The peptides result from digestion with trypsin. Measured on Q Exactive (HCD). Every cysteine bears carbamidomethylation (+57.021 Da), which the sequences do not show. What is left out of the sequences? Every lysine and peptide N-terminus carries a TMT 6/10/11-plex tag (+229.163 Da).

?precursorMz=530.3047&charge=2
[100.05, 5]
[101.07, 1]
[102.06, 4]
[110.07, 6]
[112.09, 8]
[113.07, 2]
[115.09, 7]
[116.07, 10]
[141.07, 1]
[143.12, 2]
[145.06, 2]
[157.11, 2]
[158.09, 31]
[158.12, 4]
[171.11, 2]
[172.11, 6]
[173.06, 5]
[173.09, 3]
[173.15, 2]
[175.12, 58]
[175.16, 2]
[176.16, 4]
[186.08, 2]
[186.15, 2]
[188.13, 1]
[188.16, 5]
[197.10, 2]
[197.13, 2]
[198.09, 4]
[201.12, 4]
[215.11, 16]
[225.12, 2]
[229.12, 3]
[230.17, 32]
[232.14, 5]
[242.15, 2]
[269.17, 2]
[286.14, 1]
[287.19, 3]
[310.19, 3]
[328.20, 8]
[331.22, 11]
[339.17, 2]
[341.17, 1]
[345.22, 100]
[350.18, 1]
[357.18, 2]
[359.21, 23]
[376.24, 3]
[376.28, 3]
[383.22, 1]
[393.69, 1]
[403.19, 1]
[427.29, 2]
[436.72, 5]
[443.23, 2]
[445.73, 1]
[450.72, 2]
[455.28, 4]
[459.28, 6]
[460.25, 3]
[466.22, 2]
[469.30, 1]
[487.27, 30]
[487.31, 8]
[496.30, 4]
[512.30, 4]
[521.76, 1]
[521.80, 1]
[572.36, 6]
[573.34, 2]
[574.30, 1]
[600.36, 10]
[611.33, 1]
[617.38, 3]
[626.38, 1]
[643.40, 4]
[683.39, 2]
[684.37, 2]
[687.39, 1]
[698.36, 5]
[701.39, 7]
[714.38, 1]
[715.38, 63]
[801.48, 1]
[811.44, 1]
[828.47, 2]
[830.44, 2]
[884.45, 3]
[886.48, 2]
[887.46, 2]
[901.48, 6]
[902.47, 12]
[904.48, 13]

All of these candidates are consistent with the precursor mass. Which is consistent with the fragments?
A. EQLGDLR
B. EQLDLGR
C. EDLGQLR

B = EQLDLGR. Matched b and y ions: 7 for A, 11 for B and 3 for C.

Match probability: 99%
Peak assignments: 345.22 = y3, 715.38 = b4, 175.12 = y1, 230.17 = tag ion, 158.09 = y1-NH3, 487.27 = b2, 359.21 = b1, 215.11 = y2-NH3, 331.22 = a1, 600.36 = b3, 112.09 = imm. R-NH3, 328.20 = y3-NH3, 701.39 = y6, 572.36 = a3, 459.28 = a2, 232.14 = y2, 698.36 = b4-NH3, 102.06 = imm. E, 201.12 = int LD-CO, 460.25 = y4, 229.12 = int LD, 684.37 = y6-NH3, 357.18 = int QLD, 443.23 = y4-NH3, 171.11 = int LG, 828.47 = b5, 683.39 = y6-H2O, 157.11 = y1-H2O, 143.12 = int LG-CO, 242.15 = int QL, 573.34 = y5, 101.07 = imm. Q, 286.14 = int DLG, 687.39 = a4, 811.44 = b5-NH3